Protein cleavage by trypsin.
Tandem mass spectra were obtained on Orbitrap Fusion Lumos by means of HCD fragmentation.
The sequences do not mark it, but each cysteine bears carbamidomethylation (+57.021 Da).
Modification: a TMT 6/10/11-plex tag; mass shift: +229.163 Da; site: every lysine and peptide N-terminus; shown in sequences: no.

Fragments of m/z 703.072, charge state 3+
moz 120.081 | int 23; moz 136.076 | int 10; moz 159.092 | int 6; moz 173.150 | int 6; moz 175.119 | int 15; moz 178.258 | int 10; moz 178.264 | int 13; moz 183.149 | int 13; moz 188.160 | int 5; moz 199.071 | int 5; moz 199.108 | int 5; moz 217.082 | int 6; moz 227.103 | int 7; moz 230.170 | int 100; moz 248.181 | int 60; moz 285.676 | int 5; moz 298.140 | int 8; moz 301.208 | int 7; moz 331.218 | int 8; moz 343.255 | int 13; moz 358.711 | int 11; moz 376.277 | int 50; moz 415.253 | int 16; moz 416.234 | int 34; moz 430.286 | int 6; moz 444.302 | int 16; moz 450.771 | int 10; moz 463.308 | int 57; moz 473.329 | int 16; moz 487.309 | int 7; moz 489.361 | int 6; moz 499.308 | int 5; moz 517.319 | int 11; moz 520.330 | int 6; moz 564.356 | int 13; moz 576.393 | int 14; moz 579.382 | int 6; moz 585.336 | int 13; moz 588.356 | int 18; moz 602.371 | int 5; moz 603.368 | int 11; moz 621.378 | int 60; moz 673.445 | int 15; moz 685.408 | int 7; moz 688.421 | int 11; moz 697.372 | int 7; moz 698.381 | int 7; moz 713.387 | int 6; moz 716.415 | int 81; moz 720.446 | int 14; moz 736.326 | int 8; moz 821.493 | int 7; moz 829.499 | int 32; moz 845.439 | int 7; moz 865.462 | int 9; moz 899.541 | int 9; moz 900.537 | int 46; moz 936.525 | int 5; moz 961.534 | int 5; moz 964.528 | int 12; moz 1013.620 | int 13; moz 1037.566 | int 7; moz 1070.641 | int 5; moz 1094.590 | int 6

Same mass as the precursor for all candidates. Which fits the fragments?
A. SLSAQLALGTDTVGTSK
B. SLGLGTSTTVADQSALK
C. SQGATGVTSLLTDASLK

Pick A, SLSAQLALGTDTVGTSK. b and y ions matched in the spectrum: 17 for A, 5 for B and 3 for C.

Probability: 0.98
What each peak is: 199.07 is internal TD-18, 217.08 is internal TD, 230.17 is tag ion, 376.28 is y1, 430.29 is b2, 463.31 is y2, 499.31 is b3-18, 517.32 is b3, 564.36 is y3, 588.36 is b4, 603.37 is y4-18, 621.38 is y4, 688.42 is a5, 716.42 is b5, 720.45 is y5, 821.49 is y6, 829.50 is b6, 900.54 is b7, 936.53 is y7, 1013.62 is b8, 1037.57 is y8, 1070.64 is b9, 1094.59 is y9